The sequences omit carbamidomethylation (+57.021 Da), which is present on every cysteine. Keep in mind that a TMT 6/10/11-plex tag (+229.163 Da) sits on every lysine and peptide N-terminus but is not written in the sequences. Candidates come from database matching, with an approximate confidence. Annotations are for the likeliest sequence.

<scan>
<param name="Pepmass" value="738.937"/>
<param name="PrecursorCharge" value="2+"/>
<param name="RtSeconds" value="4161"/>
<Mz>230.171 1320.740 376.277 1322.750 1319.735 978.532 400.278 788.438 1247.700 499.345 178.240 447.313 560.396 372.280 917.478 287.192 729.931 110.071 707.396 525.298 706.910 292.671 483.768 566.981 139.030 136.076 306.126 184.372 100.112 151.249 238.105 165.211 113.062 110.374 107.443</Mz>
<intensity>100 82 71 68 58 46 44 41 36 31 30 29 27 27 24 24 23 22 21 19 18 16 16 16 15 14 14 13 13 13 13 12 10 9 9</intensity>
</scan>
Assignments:
| m/z | ion |
|---|---|
| 230.171 | intact tag |
| 376.277 | y1 |
| 978.532 | y7 |
| 400.278 | b2 |
| 788.438 | b6 |
| 499.345 | b3 |
| 447.313 | y2 |
| 560.396 | y3 |
| 372.280 | a2 |
| 917.478 | b7 |
| 287.192 | b1 |
| 729.931 | parent-H2O²⁺ |
Likeliest peptide: GLVSSDELAK [almost certain]
Mods: only the fixed ones
Formula: C59[13C]8H115N13[15N]2O21
Matched intensity: 48%
Source protein: Spectrin alpha, non-erythrocytic 1 (SPTAN1, A0ABI8AFI9)
Protein positions: 1360-1369
Organism: Felis catus

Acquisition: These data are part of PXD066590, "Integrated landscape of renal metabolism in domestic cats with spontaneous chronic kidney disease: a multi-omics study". Species: Felis catus. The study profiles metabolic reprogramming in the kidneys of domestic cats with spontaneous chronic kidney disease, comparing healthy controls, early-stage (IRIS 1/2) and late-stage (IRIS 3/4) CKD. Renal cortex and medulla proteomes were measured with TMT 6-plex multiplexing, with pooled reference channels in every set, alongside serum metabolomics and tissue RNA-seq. The sample: material: kidney medulla. The sample was digested using trypsin. Mass spectrometer used: Orbitrap Fusion Lumos.